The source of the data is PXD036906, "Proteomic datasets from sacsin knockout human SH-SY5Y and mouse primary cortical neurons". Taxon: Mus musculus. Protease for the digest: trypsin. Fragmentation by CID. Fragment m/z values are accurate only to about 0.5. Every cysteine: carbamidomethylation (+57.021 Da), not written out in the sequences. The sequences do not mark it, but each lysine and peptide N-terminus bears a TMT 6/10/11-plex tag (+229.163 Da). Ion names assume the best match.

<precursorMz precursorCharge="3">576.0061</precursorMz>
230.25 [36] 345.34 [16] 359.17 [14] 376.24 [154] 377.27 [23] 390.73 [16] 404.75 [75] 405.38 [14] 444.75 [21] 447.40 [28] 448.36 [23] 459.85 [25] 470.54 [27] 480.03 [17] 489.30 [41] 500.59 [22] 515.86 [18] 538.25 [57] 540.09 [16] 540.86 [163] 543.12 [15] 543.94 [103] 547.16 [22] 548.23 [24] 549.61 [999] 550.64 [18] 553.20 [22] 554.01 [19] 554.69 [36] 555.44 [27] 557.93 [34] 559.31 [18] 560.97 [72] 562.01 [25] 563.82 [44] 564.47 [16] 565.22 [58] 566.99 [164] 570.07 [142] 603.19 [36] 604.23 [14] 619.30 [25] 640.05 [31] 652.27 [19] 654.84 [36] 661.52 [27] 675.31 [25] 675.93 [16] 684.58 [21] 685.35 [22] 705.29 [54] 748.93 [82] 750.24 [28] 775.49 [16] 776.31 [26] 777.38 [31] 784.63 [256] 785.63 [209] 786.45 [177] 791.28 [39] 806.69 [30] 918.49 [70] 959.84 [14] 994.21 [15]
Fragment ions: y1 = 376.24, precursor-H2O³⁺ = 570.07, b5²⁺ = 404.75, y6 = 918.49, b3 = 565.22, y10²⁺ = 705.29, y2 = 489.30, y9²⁺ = 654.84, y6²⁺ = 459.85, b9²⁺ = 619.30, y1 iso1 = 377.27
Peptide: STFSRPAFNLK
Posterior probability: 99%
Precursor error: -0.8 ppm
Matched intensity: 18%
Bond coverage: 6 of 10
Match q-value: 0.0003
Species: Mus musculus
Order taken from the database: S4-R5, P6-N9